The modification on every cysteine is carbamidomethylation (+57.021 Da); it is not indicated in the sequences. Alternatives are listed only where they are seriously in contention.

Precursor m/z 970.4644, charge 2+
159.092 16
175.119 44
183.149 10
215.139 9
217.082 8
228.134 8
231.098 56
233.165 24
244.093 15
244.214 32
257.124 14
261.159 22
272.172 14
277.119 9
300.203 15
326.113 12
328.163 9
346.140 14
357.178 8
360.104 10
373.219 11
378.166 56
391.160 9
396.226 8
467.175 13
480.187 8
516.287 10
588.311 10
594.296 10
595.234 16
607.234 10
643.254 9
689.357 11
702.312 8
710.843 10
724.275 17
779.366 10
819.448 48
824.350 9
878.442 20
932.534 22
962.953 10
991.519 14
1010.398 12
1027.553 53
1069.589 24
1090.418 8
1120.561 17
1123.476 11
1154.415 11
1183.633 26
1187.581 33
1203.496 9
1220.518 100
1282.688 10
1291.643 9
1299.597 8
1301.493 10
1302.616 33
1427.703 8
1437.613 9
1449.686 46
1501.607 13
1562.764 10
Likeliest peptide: TEFIFDCPQLTQSTPR
Match probability: 0.99
Other contenders: none
Mods: only the fixed ones
Molecular formula: C85H130N22O28S
Calculated monoisotopic mass: 1938.9146 Da
Matched intensity: 33%
Bonds covered: 11 of 15
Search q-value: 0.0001
Protein match: Rap-GAP domain-containing protein (EHI_125900, C4LVX6)
Location: 868-883
Taxon: Entamoeba histolytica
Order not fixed by the main ion series: T1-E2, P8-L10, Q12-S13
Interpreted peaks:
159.092 16 ?
175.119 44 y1
183.149 10 ?
215.139 9 ?
217.082 8 ?
228.134 8 ?
231.098 56 b2
233.165 24 ?
244.093 15 ?
244.214 32 ?
257.124 14 ?
261.159 22 ?
272.172 14 y2
277.119 9 ?
300.203 15 ?
326.113 12 ?
328.163 9 ?
346.140 14 ?
357.178 8 ?
360.104 10 ?
373.219 11 y3
378.166 56 b3
391.160 9 ?
396.226 8 ?
467.175 13 ?
480.187 8 ?
516.287 10 ?
588.311 10 y5
594.296 10 y10(2+)
595.234 16 ?
607.234 10 ?
643.254 9 ?
689.357 11 y6
702.312 8 ?
710.843 10 ?
724.275 17 ?
779.366 10 ?
819.448 48 ?
824.350 9 ?
878.442 20 ?
932.534 22 ?
962.953 10 ?
991.519 14 ?
1010.398 12 ?
1027.553 53 y9
1069.589 24 ?
1090.418 8 ?
1120.561 17 ?
1123.476 11 ?
1154.415 11 ?
1183.633 26 ?
1187.581 33 y10
1203.496 9 ?
1220.518 100 ?
1282.688 10 ?
1291.643 9 ?
1299.597 8 ?
1301.493 10 ?
1302.616 33 y11
1427.703 8 ?
1437.613 9 ?
1449.686 46 y12
1501.607 13 ?
1562.764 10 y13

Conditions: The specimen is from Entamoeba histolytica HM-1:IMSS. Recorded for this sample: strain: HM-1:IMSS; material: trophozoites; genotype: HA-EhRacM overexpression; treatment: DSP crosslinking; medium: BIS medium; extract: anti-HA co-immunoprecipitation eluate. Proteolytic enzyme: trypsin. The spectra were recorded on Orbitrap Fusion Lumos.